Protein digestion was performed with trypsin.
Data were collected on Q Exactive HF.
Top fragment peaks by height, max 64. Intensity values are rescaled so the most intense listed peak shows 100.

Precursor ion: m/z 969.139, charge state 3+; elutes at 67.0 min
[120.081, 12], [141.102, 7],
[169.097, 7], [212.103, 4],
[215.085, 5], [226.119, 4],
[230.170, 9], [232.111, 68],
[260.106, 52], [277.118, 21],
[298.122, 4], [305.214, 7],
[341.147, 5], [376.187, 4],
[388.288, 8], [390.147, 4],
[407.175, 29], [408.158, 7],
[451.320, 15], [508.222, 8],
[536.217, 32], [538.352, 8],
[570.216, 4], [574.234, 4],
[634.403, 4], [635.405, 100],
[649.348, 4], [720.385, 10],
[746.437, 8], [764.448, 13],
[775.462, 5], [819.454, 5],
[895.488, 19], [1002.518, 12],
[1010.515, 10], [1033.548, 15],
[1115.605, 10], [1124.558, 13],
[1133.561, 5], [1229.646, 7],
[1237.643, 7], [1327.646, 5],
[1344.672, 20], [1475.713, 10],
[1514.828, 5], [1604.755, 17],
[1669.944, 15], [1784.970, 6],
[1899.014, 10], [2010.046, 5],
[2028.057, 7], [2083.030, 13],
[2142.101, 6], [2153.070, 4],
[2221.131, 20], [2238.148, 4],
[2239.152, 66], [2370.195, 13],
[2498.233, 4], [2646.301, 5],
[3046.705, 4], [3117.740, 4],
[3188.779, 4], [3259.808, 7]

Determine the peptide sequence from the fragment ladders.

With a charge of 3+, the precursor at m/z 969.139 amounts to 2904.395 Da as a neutral molecule.

y ladder as read from the C-terminus, with water plus a proton (19.018) as the base:
y1 451.320: +432.302 = K(+304.21)
y2 538.352: +87.032 = S
y3 635.405: +97.053 = P
y4 764.448: +129.043 = E
y5 895.488: +131.040 = M
y6 1010.515: +115.027 = D
y7 1124.558: +114.043 = N
y8 1237.643: +113.085 = L/I
y9 1669.944: +432.301 = K(+304.21)
y10 1784.970: +115.026 = D
y11 1899.014: +114.044 = N
y12 2028.057: +129.043 = E
y13 2142.101: +114.044 = N
y14 2239.152: +97.051 = P
y15 2370.195: +131.043 = M
y17 2646.301: +276.106 = a gap that could be E + F
Last y ion to whole peptide (MH+): 259.10 = a gap that could be C(+57.02) + V, or M + Q

b-ion ladder, read starting at the N-terminus, from a single proton (1.007):
b2 260.106: +259.099 = a gap that could be C(+57.02) + V, or M + Q
b3 407.175: +147.069 = F
b4 536.217: +129.042 = E

Together the steps give {259.099}FEMPNENDK(tmtpro)LNDMEPSK(tmtpro), with each open stretch written as its mass. L = Leu or Ile.

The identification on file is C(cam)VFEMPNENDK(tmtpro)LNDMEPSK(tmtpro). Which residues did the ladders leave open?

C(cam)V weighs 259.099, for the gap of 259.099.
Calculated mass 2904.395 Da; observed 2904.395 Da.

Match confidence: 99%
Fragment matches: Imm-F 120.081 | internal-PN 212.103 | a2 232.111 | b2 260.106 | internal-FE 277.118 | intact tag 305.214 | internal-PNE 341.147 | internal-VFE 376.187 | internal-FEM-H2O 390.147 | b3 407.175 | internal-FEM 408.158 | y1 451.320 | a4 508.222 | b4 536.217 | y2 538.352 | internal-PNEND 570.216 | y3 635.405 | y4-H2O 746.437 | y4 764.448 | internal-NDK(tmtpro)L 775.462 | y5 895.488 | internal-PNENDK(tmtpro) 1002.518 | y6 1010.515 | y7 1124.558 | y8 1237.643 | y9 1669.944 | y10 1784.970 | y11 1899.014 | y12-H2O 2010.046 | y12 2028.057 | y13 2142.101 | y14-H2O 2221.131 | y14 2239.152 | y15 2370.195 | y17 2646.301